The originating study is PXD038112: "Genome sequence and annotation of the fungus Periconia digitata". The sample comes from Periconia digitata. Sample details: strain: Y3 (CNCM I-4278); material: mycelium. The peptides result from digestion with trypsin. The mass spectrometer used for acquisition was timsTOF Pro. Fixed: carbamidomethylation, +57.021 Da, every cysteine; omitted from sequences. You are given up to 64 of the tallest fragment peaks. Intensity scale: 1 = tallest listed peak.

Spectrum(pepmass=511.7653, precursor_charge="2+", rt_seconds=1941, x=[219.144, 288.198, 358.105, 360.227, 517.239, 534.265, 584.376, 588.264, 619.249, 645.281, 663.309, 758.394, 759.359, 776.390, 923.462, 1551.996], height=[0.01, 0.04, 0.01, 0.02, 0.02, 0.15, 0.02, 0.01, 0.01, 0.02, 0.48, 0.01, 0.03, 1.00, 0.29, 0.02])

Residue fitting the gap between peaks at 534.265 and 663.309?
A gap of 129.044 fits glutamate (E), residue mass 129.043.

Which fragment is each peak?
y2	288.198
y4	534.265
y5	663.309
y6	776.390
y7	923.462
b3	360.227
y4-NH3	517.239
y6-H2O	758.394
y6-NH3	759.359
a2	219.144

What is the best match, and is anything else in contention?
VFLEMDLR
Probability: 99%

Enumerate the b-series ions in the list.
b3.

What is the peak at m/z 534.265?
Identity of m/z 534.265: y4 - the last 4 residues (MDLR), charge 1+.

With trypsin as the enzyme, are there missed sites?
No missed sites.